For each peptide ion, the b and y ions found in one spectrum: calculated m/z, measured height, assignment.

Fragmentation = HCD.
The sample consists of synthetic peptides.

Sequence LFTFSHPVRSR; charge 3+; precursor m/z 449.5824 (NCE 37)
mz=175.119 I=1.00 ion=y1,
mz=261.160 I=0.20 ion=b2,
mz=262.151 I=0.04 ion=y2,
mz=307.690 I=0.19 ion=y5^2+,
mz=376.220 I=0.20 ion=y6^2+,
mz=418.252 I=0.02 ion=y3,
mz=419.736 I=0.21 ion=y7^2+,
mz=493.270 I=0.29 ion=y8^2+,
mz=614.373 I=0.45 ion=y5,
mz=617.328 I=0.29 ion=y10^2+,
mz=751.432 I=0.07 ion=y6,
mz=838.464 I=0.05 ion=y7

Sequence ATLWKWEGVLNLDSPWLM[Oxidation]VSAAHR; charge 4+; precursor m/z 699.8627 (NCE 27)
mz=173.092 I=0.25 ion=b2,
mz=312.178 I=0.08 ion=y2,
mz=383.215 I=0.09 ion=y3,
mz=450.740 I=0.07 ion=y8^2+,
mz=454.252 I=0.13 ion=y4,
mz=472.255 I=0.12 ion=b4,
mz=536.285 I=0.11 ion=b9^2+,
mz=541.284 I=0.35 ion=y5,
mz=543.779 I=0.08 ion=y9^2+,
mz=575.963 I=0.10 ion=y15^3+,
mz=592.306 I=0.76 ion=y10^2+,
mz=635.822 I=0.62 ion=y11^2+,
mz=640.353 I=0.20 ion=y6,
mz=649.848 I=0.16 ion=b11^2+,
mz=693.335 I=1.00 ion=y12^2+,
mz=706.390 I=0.12 ion=b12^2+,
mz=749.877 I=0.60 ion=y13^2+,
mz=806.899 I=0.97 ion=y14^2+,
mz=837.758 I=0.24 ion=y21^3+,
mz=863.441 I=0.45 ion=y15^2+,
mz=875.453 I=0.22 ion=y22^3+,
mz=900.472 I=0.24 ion=y8,
mz=915.472 I=0.22 ion=b7,
mz=941.486 I=0.21 ion=y17^2+,
mz=972.494 I=0.43 ion=b8,
mz=1071.562 I=0.56 ion=b9,
mz=1086.551 I=0.13 ion=y9,
mz=1298.689 I=0.12 ion=b11

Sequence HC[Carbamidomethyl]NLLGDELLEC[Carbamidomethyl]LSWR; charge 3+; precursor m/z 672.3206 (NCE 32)
mz=175.119 I=0.18 ion=y1,
mz=263.116 I=0.04 ion=b4^2+,
mz=298.097 I=0.06 ion=b2,
mz=319.658 I=0.06 ion=b5^2+,
mz=361.198 I=0.20 ion=y2,
mz=405.682 I=0.03 ion=b7^2+,
mz=412.140 I=0.07 ion=b3,
mz=448.230 I=0.42 ion=y3,
mz=470.203 I=0.04 ion=b8^2+,
mz=482.239 I=0.02 ion=y7^2+,
mz=525.224 I=0.32 ion=b4,
mz=526.745 I=0.04 ion=b9^2+,
mz=561.314 I=0.26 ion=y4,
mz=583.287 I=0.03 ion=b10^2+,
mz=638.308 I=0.31 ion=b5,
mz=695.329 I=0.10 ion=b6,
mz=721.345 I=0.65 ion=y5,
mz=810.356 I=0.29 ion=b7,
mz=850.388 I=1.00 ion=y6,
mz=939.399 I=0.88 ion=b8,
mz=963.472 I=0.58 ion=y7,
mz=1052.483 I=0.46 ion=b9,
mz=1076.556 I=0.09 ion=y8,
mz=1165.567 I=0.07 ion=b10,
mz=1205.598 I=0.02 ion=y9,
mz=1294.610 I=0.06 ion=b11,
mz=1377.647 I=0.03 ion=y11